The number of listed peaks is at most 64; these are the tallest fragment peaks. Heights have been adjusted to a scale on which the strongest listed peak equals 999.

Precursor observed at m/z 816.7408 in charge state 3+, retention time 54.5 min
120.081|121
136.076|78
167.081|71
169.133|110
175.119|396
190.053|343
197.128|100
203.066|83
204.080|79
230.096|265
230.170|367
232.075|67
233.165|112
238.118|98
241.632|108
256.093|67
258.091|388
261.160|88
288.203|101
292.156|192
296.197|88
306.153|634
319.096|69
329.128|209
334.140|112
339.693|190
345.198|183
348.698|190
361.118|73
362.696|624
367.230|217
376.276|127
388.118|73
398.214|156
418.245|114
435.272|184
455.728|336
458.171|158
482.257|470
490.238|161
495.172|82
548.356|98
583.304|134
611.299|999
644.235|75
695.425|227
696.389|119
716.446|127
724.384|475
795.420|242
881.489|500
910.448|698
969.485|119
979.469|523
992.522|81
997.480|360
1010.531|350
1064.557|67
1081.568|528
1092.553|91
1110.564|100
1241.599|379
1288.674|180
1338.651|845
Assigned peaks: y1 = 175.119 | y2 = 288.203 | y3 = 435.272 | y4 = 548.356 | y5 = 695.425 | y7 = 881.489 | y8 = 1010.531 | y9 = 1081.568 | y10 = 1241.599 | y11 = 1338.651 | b1 = 367.230 | b2 = 482.257 | b2++ = 241.632 | b3 = 611.299 | b3++ = 306.153 | b4 = 724.384 | b4++ = 362.696 | b5 = 795.420 | b5++ = 398.214 | b6 = 910.448 | b6++ = 455.728 | b7 = 997.480 | b8 = 1110.564 | y3-NH3 = 418.245 | y8-H2O = 992.522 | b7-H2O = 979.469 | b7-H2O++ = 490.238 | b8-H2O = 1092.553 | a3 = 583.304 | a4 = 696.389 | a7 = 969.485 | int(DS) = 203.066 | int(C[Carbamidomethyl]A-CO) = 204.080 | int(PC[Carbamidomethyl]-CO) = 230.096 | int(C[Carbamidomethyl]A) = 232.075 | int(FI-CO) = 233.165 | int(PC[Carbamidomethyl]) = 258.091 | int(FI) = 261.160 | int(PC[Carbamidomethyl]A) = 329.128 | int(GEF) = 334.140 | int(C[Carbamidomethyl]AE) = 361.118 | int(PC[Carbamidomethyl]AE) = 458.171 | int(PC[Carbamidomethyl]AEGE) = 644.235 | immonium F = 120.081 | tag ion = 230.170
Sequences that fit:
- [TMT6plex]-HDELADSLPC[Carbamidomethyl]AEGEFIFLR [99%]
Modifications: a TMT 6/10/11-plex tag on the N-terminus and carbamidomethylation on C10
Theoretical neutral mass: 2447.1994 Da
Matched intensity: 84%
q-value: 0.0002
Neutral mass: 2447.201 Da
Order taken from the database: G13-E14

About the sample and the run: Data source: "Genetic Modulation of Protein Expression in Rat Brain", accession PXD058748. Species sampled: Rattus norvegicus. Sample details: material: whole brain. Proteolysis was carried out with trypsin. The peptide ions were fragmented by HCD; the mass spectrometer was Orbitrap Fusion.